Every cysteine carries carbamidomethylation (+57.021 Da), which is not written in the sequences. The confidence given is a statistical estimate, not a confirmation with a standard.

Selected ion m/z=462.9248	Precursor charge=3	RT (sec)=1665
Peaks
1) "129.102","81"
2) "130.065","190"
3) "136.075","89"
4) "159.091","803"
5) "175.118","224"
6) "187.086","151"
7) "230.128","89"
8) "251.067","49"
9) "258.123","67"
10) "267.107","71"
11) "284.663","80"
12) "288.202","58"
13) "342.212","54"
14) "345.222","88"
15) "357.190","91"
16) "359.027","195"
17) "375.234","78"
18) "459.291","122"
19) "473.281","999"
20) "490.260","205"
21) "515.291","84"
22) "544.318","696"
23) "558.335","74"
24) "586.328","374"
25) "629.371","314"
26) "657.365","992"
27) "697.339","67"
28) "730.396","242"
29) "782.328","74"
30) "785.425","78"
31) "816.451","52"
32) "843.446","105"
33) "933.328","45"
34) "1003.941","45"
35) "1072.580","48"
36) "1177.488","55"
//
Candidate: RTAVSAAWAGAGIR, 99%
Chemical formula: C60H99N21O17 | Intensity explained: 75% | Backbone bonds with an ion: 8 of 13 | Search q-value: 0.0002 | Precursor neutral mass: 1385.753 Da
Peaks accounted for:
immonium W	159.091
y1	175.118
internal AW-CO	230.128
internal AW	258.123
b6-H2O²⁺	284.663
y2	288.202
y3	345.222
y7-NH3²⁺	357.190
y5	473.281
b5	515.291
y6	544.318
a6	558.335
b6	586.328
a7	629.371
b7	657.365
y7	730.396
b8	843.446

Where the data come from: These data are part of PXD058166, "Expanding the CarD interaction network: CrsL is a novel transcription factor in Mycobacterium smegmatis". The sample comes from Mycolicibacterium smegmatis. Sample conditions: material: cells; genotype: wild type (untagged); time: stationary phase (24 h); medium: Middlebrook 7H9 with 0.2% glycerol and 0.05% Tween 80; extract: anti-FLAG immunoprecipitation eluate. Proteins were subjected to digestion with trypsin. Instrument = Orbitrap Fusion Lumos; fragmentation = HCD.